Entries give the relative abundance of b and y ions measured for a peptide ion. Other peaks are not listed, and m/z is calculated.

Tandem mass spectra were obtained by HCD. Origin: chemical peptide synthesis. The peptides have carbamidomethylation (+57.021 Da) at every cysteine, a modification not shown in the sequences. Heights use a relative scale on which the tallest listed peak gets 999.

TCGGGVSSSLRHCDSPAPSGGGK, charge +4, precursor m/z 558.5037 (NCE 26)
- 251.635 <70> "y6++"
- 262.086 <210> "b2"
- 318.177 <20> "y4"
- 319.107 <20> "b3"
- 335.680 <110> "y8++"
- 379.196 <20> "y9++"
- 405.209 <30> "y5"
- 492.210 <60> "b14+++"
- 502.262 <240> "y6"
- 509.244 <20> "y15+++"
- 521.221 <130> "b15+++"
- 538.255 <40> "y16+++"
- 553.572 <30> "b16+++"
- 567.265 <30> "y17+++"
- 577.251 <50> "b17+++"
- 600.283 <40> "b12++"
- 619.295 <40> "y19+++"
- 638.302 <90> "y20+++"
- 657.310 <999> "y21+++"
- 670.352 <150> "y8"
- 710.653 <140> "y22+++"
- 719.846 <50> "y14++"
- 737.812 <30> "b14++"
- 757.384 <90> "y9"
- 763.362 <50> "y15++"
- 781.328 <100> "b15++"
- 806.878 <100> "y16++"
- 850.394 <180> "y17++"
- 865.373 <40> "b17++"
- 872.411 <30> "y10"
- 928.439 <20> "y19++"

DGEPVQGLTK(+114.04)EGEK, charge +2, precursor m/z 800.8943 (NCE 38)
- 147.113 <130> "y1"
- 173.056 <210> "b2"
- 276.155 <30> "y2"
- 302.098 <200> "b3"
- 333.177 <270> "y3"
- 399.151 <130> "b4"
- 462.219 <410> "y4"
- 498.219 <70> "b5"
- 552.288 <20> "y9++"
- 601.822 <30> "y10++"
- 650.349 <110> "y11++"
- 704.357 <380> "y5"
- 805.405 <529> "y6"
- 918.489 <250> "y7"
- 975.511 <999> "y8"
- 1103.569 <390> "y9"
- 1202.638 <200> "y10"
- 1299.690 <190> "y11"

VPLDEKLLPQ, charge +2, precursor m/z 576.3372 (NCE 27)
- 197.128 <120> "b2"
- 310.213 <40> "b3"
- 357.213 <260> "y3"
- 425.239 <30> "b4"
- 470.297 <20> "y4"
- 526.803 <999> "y9++"
- 598.392 <30> "y5"
- 682.377 <20> "b6"
- 727.435 <70> "y6"
- 795.461 <110> "b7"
- 842.462 <180> "y7"
- 955.546 <170> "y8"
- 1052.599 <50> "y9"

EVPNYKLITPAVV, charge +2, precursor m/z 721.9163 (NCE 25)
- 118.086 <40> "y1"
- 217.155 <290> "y2"
- 229.118 <200> "b2"
- 288.192 <10> "y3"
- 385.245 <519> "y4"
- 486.292 <290> "y5"
- 502.313 <10> "y9++"
- 529.798 <20> "b9++"
- 578.324 <20> "b10++"
- 603.277 <30> "b5"
- 607.861 <999> "y11++"
- 613.843 <240> "b11++"
- 657.395 <10> "y12++"
- 663.377 <110> "b12++"
- 840.555 <40> "y8"
- 844.456 <40> "b7"
- 957.540 <160> "b8"
- 1003.619 <30> "y9"
- 1058.588 <230> "b9"
- 1117.662 <20> "y10"
- 1214.714 <260> "y11"
- 1226.678 <200> "b11"
- 1325.746 <30> "b12"

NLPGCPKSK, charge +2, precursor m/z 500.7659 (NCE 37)
- 147.113 <60> "y1"
- 228.134 <160> "b2"
- 234.145 <110> "y2"
- 325.187 <20> "b3"
- 362.240 <40> "y3"
- 387.202 <480> "y7++"
- 459.293 <480> "y4"
- 619.323 <100> "y5"
- 676.345 <250> "y6"
- 773.397 <999> "y7"

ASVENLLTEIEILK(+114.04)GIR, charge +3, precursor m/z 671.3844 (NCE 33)
- 159.076 <210> "b2"
- 175.119 <270> "y1"
- 258.145 <60> "b3"
- 288.203 <100> "y2"
- 294.185 <40> "y4++"
- 345.224 <709> "y3"
- 350.727 <70> "y5++"
- 387.187 <60> "b4"
- 407.269 <80> "y6++"
- 501.230 <50> "b5"
- 528.332 <80> "y8++"
- 587.362 <679> "y4"
- 614.314 <150> "b6"
- 643.377 <110> "y10++"
- 699.919 <90> "y11++"
- 700.446 <809> "y5"
- 727.398 <60> "b7"
- 756.461 <40> "y12++"
- 813.531 <699> "y6"
- 878.004 <70> "y14++"
- 942.573 <999> "y7"
- 957.489 <50> "b9"
- 1055.657 <529> "y8"
- 1184.700 <380> "y9"
- 1199.615 <40> "b11"
- 1285.747 <659> "y10"
- 1398.832 <200> "y11"

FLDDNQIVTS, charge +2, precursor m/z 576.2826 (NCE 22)
- 106.050 <90> "y1"
- 207.098 <999> "y2"
- 261.160 <170> "b2"
- 306.166 <100> "y3"
- 733.315 <220> "b6"
- 846.399 <340> "b7"
- 891.405 <50> "y8"
- 945.468 <549> "b8"
- 1046.515 <60> "b9"

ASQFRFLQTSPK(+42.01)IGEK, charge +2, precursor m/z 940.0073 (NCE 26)
- 147.113 <100> "y1"
- 276.155 <90> "y2"
- 333.177 <849> "y3"
- 446.261 <450> "y4"
- 590.305 <90> "b5"
- 713.419 <659> "y6"
- 717.380 <350> "b12++"
- 773.922 <100> "b13++"
- 800.451 <440> "y7"
- 850.457 <290> "b7"
- 866.954 <70> "b15++"
- 901.499 <300> "y8"
- 978.516 <360> "b8"
- 1029.557 <100> "y9"
- 1079.563 <410> "b9"
- 1166.595 <999> "b10"
- 1433.754 <500> "b12"
- 1546.838 <599> "b13"
- 1603.859 <80> "b14"
- 1732.902 <200> "b15"

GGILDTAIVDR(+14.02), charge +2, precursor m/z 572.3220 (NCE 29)
- 189.135 <110> "y1"
- 228.134 <539> "b3"
- 304.162 <70> "y2"
- 341.218 <90> "b4"
- 403.230 <160> "y3"
- 456.245 <40> "b5"
- 516.314 <310> "y4"
- 557.293 <30> "b6"
- 587.351 <340> "y5"
- 628.330 <40> "b7"
- 688.399 <470> "y6"
- 803.426 <999> "y7"
- 916.510 <500> "y8"

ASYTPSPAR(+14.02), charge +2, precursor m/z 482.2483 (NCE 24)
- 159.076 <40> "b2"
- 271.158 <150> "y5++"
- 321.682 <60> "y6++"
- 322.140 <60> "b3"
- 357.224 <20> "y3"
- 403.214 <20> "y7++"
- 423.187 <180> "b4"
- 444.257 <30> "y4"
- 541.309 <999> "y5"
- 642.357 <190> "y6"
- 805.420 <60> "y7"

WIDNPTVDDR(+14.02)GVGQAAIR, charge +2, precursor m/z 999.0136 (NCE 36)
- 175.119 <350> "y1"
- 300.171 <110> "b2"
- 359.240 <30> "y3"
- 415.198 <80> "b3"
- 430.277 <30> "y4"
- 471.286 <490> "y9++"
- 528.799 <769> "y10++"
- 586.313 <30> "y11++"
- 615.357 <100> "y6"
- 642.304 <20> "b11++"
- 714.426 <30> "y7"
- 734.897 <220> "y14++"
- 771.447 <220> "y8"
- 791.918 <999> "y15++"
- 941.564 <60> "y9"
- 1056.591 <30> "y10"

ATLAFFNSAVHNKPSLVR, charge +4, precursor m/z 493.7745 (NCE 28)
- 173.092 <220> "b2"
- 175.119 <70> "y1"
- 286.176 <100> "b3"
- 317.523 <20> "y8+++"
- 357.213 <50> "b4"
- 403.235 <20> "y11+++"
- 407.251 <30> "y7++"
- 441.249 <20> "y12+++"
- 474.303 <10> "y4"
- 475.780 <200> "y8++"
- 490.272 <170> "y13+++"
- 525.314 <140> "y9++"
- 539.295 <300> "y14+++"
- 560.833 <110> "y10++"
- 562.974 <140> "y15+++"
- 571.356 <280> "y5"
- 580.298 <10> "b11++"
- 600.669 <20> "y16+++"
- 604.349 <360> "y11++"
- 634.351 <40> "y17+++"
- 661.370 <929> "y12++"
- 699.451 <70> "y6"
- 734.905 <999> "y13++"
- 808.439 <430> "y14++"
- 813.494 <100> "y7"
- 843.957 <220> "y15++"
- 950.553 <110> "y8"
- 1049.621 <20> "y9"

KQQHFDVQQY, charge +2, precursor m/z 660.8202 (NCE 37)
- 182.081 <599> "y1"
- 257.161 <80> "b2"
- 310.140 <70> "y2"
- 335.177 <50> "b5++"
- 385.219 <120> "b3"
- 392.690 <999> "b6++"
- 442.225 <160> "b7++"
- 506.254 <110> "b8++"
- 522.278 <420> "b4"
- 669.347 <200> "b5"
- 784.374 <569> "b6"
- 883.442 <430> "b7"
- 1011.501 <140> "b8"

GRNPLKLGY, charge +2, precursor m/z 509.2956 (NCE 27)
- 182.081 <210> "y1"
- 214.130 <50> "b2"
- 239.103 <220> "y2"
- 328.173 <110> "b3"
- 333.706 <40> "b6++"
- 352.187 <280> "y3"
- 390.248 <999> "b7++"
- 418.759 <549> "b8++"
- 425.226 <10> "b4"
- 480.282 <170> "y4"
- 538.310 <500> "b5"
- 666.405 <829> "b6"
- 690.419 <80> "y6"
- 779.489 <140> "b7"
- 804.461 <50> "y7"